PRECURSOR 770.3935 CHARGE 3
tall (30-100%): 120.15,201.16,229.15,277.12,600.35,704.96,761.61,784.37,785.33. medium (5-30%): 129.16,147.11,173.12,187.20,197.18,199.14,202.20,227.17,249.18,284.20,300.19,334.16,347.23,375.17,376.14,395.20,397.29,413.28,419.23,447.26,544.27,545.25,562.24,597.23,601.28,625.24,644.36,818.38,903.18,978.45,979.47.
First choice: DLFEGLLISDVEGHPSPGVAEK
Confidence: 99%
Calculated mass: 2308.1587 Da
Bond coverage: 12 of 21
Precursor neutral mass: 2308.159 Da
Ions assigned: a2 201.16; immonium F 120.15; y8 784.37; b2 229.15; y6 600.35; y15++ 761.61; y14++ 704.96; y8 13C 785.33; y18++ 903.18; y16++ 818.38; y3 347.23; b3 376.14; y6 13C 601.28; y1 147.11; y10 978.45; b5-H2O 544.27; y10 13C 979.47; b5 562.24; y1-H2O 129.16

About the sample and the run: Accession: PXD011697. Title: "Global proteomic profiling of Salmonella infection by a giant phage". Organism(s): Salmonella phage SPN3US. The sample: material: cells; medium: M9CA medium with glucose. Digestion was done with trypsin. The spectra were recorded on Orbitrap Fusion Lumos. The fragment scans are low resolution (about ±0.5 m/z).